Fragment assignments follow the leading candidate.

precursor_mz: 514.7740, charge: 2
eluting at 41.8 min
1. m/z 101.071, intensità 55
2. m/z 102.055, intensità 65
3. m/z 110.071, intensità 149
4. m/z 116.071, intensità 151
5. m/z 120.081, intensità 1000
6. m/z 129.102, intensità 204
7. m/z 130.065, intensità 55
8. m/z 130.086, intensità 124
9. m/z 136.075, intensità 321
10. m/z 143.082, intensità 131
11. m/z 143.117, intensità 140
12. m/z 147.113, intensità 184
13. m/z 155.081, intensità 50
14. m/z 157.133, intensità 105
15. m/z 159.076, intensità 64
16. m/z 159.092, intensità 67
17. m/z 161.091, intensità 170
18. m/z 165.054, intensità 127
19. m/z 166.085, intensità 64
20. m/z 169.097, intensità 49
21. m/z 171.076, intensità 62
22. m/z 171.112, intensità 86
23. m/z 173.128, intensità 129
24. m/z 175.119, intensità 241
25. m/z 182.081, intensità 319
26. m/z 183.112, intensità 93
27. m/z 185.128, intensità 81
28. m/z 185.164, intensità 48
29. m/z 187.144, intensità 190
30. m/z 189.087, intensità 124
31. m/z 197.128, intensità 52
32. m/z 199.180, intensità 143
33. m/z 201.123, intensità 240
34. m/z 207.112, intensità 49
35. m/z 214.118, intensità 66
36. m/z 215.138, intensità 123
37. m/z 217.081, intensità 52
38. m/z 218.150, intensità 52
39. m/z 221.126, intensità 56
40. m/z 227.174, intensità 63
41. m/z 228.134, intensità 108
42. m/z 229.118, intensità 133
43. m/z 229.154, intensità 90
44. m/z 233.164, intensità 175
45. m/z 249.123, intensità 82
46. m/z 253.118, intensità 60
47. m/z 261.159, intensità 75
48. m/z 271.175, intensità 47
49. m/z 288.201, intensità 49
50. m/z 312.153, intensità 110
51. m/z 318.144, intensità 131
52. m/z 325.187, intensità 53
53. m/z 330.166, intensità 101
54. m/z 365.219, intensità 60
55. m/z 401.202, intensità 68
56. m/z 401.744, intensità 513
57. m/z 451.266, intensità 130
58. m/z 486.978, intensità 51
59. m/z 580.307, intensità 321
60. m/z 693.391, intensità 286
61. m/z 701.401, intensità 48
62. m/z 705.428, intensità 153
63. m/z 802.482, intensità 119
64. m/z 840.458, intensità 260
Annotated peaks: y1 (175.119); y2 (288.201); y3 (451.266); y4 (580.307); y5 (693.391); y6 (840.458); b2 (189.087); y2-NH3 (271.175); b2-H2O (171.076); b3-H2O (318.144); a2 (161.091); imm. E (102.055); imm. F (120.081); imm. Y (136.075)
Plausible peptides:
- STFLEYIR (99%)
Elemental formula: C48H73N11O14 | Theoretical neutral mass: 1027.5338 Da | Precursor mass error: -0.4 ppm | Matched intensity: 37% | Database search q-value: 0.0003 | Cleavage: one end was not made by the enzyme | Residues whose order the peaks leave open: S1-T2

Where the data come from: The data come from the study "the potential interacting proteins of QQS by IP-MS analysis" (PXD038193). The specimen is from Arabidopsis thaliana. Sample details: material: anthers; time: flower stage 12-15; genotype: wild type; extract: anti-FLAG immunoprecipitation. Enzymatic digestion was performed using trypsin. Mass spectrometer: LTQ. Fragmentation method: HCD.